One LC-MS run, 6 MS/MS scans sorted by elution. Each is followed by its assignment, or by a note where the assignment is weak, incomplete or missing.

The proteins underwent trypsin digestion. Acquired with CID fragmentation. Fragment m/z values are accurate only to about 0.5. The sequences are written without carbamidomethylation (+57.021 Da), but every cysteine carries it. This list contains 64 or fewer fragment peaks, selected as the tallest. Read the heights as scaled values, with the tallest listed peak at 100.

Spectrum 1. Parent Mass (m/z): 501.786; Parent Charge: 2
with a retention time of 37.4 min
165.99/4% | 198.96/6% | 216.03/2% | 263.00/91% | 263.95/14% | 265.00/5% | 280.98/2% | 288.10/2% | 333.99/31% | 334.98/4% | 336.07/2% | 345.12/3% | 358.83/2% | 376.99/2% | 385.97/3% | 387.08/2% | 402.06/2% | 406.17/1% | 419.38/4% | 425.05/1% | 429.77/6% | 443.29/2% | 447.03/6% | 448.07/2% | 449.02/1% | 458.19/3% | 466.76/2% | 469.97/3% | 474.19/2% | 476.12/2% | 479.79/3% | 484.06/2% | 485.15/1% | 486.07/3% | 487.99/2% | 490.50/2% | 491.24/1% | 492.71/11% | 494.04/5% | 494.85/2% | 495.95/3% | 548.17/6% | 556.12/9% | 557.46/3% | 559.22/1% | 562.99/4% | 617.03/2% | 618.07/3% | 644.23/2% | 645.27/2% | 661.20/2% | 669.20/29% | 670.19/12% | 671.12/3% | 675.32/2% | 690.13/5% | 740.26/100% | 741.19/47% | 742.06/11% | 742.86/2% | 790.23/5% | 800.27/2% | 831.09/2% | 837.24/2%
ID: KGSIGIIAPM[Oxidation] [confident]
PTMs: oxidation on M10 | Molecular formula: C44H79N11O13S
Interpreted peaks: 165.99 (y1+), 263.00 (y2+), 333.99 (y3+), 385.97 (b4+), 447.03 (y4+), 448.07 (y4+ iso1), 492.71 (p-H2O++), 556.12 (b6+), 617.03 (y6+), 669.20 (b7+), 670.19 (b7+ iso1), 740.26 (b8+), 741.19 (b8+ iso1)

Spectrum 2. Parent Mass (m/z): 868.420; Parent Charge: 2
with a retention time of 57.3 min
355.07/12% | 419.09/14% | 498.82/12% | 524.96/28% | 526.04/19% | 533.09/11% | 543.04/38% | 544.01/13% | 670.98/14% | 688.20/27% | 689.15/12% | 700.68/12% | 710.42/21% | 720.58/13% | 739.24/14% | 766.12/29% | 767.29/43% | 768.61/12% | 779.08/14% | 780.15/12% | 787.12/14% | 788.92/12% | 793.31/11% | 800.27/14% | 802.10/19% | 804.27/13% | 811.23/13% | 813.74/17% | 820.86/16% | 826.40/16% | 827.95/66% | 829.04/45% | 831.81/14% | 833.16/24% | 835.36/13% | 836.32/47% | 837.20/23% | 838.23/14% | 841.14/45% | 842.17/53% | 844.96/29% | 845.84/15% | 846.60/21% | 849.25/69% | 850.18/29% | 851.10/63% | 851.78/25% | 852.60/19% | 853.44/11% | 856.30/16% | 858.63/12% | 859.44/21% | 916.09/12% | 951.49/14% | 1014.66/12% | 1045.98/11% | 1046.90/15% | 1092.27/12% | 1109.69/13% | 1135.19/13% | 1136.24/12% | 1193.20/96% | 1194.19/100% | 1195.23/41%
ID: AEATGIPFAVM[Oxidation]VGGDER [unlikely]
Interpreted peaks: 355.07 (b4-H2O+), 419.09 (y3+), 533.09 (y5+), 543.04 (b6+), 544.01 (b6+ iso1), 768.61 (y15++), 833.16 (y16++), 859.44 (p-H2O++)

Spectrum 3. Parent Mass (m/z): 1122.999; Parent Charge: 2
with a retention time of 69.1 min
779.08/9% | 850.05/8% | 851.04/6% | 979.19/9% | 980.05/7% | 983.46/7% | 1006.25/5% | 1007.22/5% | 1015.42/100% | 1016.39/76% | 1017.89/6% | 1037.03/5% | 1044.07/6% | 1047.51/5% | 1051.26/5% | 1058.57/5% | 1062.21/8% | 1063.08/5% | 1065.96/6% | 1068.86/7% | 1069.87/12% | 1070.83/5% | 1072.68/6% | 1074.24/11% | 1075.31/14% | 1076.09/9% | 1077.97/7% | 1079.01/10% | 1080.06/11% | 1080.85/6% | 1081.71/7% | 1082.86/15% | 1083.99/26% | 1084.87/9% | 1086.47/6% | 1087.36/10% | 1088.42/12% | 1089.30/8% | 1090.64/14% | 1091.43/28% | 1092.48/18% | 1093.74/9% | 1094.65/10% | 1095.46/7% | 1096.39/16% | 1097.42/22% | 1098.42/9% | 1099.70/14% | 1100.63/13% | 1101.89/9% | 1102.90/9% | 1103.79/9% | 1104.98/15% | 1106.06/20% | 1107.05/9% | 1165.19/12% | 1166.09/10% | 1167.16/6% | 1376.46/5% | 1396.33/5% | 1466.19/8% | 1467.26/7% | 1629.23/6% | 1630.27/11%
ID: SQPM[Oxidation]GVYSTLWEADDW[Oxidation]ATR [unlikely]
Interpreted peaks: 979.19 (y8+), 980.05 (y8+ iso1), 1015.42 (y17++)

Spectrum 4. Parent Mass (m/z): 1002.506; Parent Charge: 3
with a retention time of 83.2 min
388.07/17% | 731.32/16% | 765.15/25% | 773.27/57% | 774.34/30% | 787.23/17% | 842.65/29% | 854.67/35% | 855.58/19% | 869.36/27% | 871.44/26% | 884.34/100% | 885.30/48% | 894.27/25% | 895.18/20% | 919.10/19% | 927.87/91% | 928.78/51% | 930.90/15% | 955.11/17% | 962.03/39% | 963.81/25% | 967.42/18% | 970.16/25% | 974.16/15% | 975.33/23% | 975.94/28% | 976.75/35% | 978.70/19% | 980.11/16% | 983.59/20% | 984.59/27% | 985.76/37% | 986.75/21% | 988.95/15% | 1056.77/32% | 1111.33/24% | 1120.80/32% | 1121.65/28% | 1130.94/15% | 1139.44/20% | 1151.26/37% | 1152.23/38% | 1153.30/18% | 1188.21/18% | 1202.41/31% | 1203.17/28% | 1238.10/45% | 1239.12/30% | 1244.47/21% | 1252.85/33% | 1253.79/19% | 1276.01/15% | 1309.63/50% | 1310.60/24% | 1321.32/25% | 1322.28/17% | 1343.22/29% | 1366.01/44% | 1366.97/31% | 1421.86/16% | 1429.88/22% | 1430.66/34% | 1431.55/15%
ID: no reliable match

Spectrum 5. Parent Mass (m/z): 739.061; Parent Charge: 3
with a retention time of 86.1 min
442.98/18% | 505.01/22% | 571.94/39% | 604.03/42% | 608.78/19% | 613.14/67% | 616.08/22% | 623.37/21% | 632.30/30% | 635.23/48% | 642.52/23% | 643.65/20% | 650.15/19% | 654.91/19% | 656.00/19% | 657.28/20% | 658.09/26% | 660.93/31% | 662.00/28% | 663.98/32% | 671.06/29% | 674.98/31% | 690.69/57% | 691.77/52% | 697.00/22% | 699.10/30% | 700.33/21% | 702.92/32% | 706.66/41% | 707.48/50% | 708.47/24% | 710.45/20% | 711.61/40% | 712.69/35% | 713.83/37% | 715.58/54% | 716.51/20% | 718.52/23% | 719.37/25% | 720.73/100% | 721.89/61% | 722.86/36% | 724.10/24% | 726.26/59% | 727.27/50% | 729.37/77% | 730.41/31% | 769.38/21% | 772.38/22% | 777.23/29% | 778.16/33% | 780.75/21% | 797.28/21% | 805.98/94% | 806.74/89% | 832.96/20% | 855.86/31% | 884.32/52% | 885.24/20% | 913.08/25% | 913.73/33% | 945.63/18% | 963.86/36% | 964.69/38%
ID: [Formyl]-FITDVGATINRDPEIGDLLK [probable]
PTMs: formylation on the N-terminus | Molecular formula: C98H159N25O33
Interpreted peaks: 442.98 (y8++), 608.78 (b11++), 635.23 (y11++), 778.16 (y14++), 884.32 (y8+), 885.24 (y8+ iso1), 913.73 (y17++), 963.86 (y18++)

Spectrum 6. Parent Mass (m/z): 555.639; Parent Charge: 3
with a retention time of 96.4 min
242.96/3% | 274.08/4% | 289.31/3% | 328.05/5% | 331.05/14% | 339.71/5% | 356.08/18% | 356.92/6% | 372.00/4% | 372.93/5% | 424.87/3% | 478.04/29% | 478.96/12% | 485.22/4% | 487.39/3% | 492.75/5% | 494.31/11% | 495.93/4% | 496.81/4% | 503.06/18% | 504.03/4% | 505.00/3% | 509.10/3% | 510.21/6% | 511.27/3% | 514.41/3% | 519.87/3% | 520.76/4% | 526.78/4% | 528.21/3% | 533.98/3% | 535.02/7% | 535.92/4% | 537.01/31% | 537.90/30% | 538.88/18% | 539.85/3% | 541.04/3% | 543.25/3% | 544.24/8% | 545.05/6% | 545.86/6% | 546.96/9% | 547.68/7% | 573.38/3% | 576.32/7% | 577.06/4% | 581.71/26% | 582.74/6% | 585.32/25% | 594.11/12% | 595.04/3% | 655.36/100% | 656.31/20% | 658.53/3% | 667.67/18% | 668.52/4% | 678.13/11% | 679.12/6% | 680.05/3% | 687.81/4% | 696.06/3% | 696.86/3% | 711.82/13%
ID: [Formyl]-TLLFGEQAVTVFGVR [likely]
Interpreted peaks: 242.96 (b2+), 274.08 (y2+), 328.05 (a3+), 331.05 (y3+), 356.08 (b3+), 356.92 (b3+ iso1), 478.04 (y4+), 478.96 (y4+ iso1), 494.31 (b9++), 503.06 (b4+), 504.03 (b4+ iso1), 544.24 (y10-H2O++), 577.06 (y5+), 581.71 (y11++), 585.32 (b11-H2O++), 594.11 (b11++), 655.36 (y12++), 667.67 (b12++), 678.13 (y6+), 679.12 (y6+ iso1), 711.82 (y13++)